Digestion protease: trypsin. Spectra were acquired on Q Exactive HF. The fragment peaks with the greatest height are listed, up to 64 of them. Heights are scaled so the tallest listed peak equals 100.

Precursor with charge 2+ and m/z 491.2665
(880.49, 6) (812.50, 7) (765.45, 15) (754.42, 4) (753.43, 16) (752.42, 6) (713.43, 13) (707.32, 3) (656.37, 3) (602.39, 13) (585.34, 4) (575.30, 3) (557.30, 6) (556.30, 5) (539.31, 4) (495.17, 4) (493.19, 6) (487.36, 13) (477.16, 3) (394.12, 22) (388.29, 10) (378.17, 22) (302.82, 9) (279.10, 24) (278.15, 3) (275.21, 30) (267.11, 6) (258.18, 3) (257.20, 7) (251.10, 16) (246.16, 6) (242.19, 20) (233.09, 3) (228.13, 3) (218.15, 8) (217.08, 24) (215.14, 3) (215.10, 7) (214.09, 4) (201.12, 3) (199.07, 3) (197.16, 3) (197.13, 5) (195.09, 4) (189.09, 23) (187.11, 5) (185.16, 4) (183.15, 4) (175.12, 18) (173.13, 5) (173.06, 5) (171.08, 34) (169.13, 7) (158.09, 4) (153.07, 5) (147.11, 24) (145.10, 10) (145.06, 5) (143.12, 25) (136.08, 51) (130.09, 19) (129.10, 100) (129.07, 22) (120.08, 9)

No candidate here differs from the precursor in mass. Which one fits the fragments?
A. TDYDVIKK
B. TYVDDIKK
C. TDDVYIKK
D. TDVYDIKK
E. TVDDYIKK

A
b and y ions matched to peaks: 9 for A, 5 for B, 7 for C, 7 for D and 6 for E.

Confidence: very high
Explained peaks: 129.10 y1-H2O, 130.09 y1-NH3, 136.08 Imm-Y, 147.11 y1, 189.09 a2, 199.07 b2-H2O, 217.08 b2, 257.20 y2-H2O, 258.18 y2-NH3, 275.21 y2, 378.17 internal YDV, 388.29 y3, 394.12 internal DYD, 477.16 b4-H2O, 487.36 y4, 493.19 internal DYDV, 495.17 b4, 602.39 y5, 707.32 b6, 765.45 y6